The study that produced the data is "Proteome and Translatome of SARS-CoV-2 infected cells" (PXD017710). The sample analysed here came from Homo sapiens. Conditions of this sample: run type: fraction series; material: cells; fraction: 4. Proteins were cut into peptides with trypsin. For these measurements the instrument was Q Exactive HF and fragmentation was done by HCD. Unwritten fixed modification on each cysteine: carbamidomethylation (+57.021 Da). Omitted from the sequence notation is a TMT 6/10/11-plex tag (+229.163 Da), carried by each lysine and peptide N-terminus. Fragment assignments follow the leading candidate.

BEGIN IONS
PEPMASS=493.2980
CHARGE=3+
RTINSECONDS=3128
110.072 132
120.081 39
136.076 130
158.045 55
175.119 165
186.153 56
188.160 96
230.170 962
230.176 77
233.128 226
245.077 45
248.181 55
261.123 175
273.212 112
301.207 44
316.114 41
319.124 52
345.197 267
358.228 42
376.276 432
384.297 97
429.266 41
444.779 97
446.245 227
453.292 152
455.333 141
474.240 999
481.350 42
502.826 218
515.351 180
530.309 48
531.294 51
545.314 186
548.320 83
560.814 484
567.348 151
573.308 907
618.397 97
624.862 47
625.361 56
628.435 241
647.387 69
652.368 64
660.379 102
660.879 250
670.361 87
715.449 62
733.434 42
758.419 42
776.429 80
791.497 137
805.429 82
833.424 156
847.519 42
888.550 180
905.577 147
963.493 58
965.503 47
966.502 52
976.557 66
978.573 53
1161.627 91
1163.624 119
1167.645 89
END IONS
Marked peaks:
| m/z | ion |
|---|---|
| 474.24 | b2 |
| 230.17 | tag ion |
| 573.31 | b3 |
| 376.28 | y1 |
| 345.20 | b1 |
| 628.44 | y3-17 |
| 446.25 | a2 |
| 233.13 | internal PY-28 |
| 502.83 | y6^2 |
| 545.31 | a3 |
| 515.35 | y2-17 |
| 888.55 | y5-17 |
| 261.12 | internal PY |
| 833.42 | b5 |
| 453.29 | y5^2 |
| 567.35 | y7^2 |
| 905.58 | y5 |
| 791.50 | y4-17 |
| 136.08 | imm. Y |
| 444.78 | y5-17^2 |
| 670.36 | b4 |
| 805.43 | a5 |
| 530.31 | internal PYLR |
Peptide: DEVPYLRK
Estimated probability: 99%
Lower-ranked matches: n/a
Modified residues: only the fixed ones; Intensity explained: 65%; Backbone bonds with an ion: 6 of 7; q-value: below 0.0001; Neutral mass: 1476.872 Da; Residues the ladder does not order: L6-R7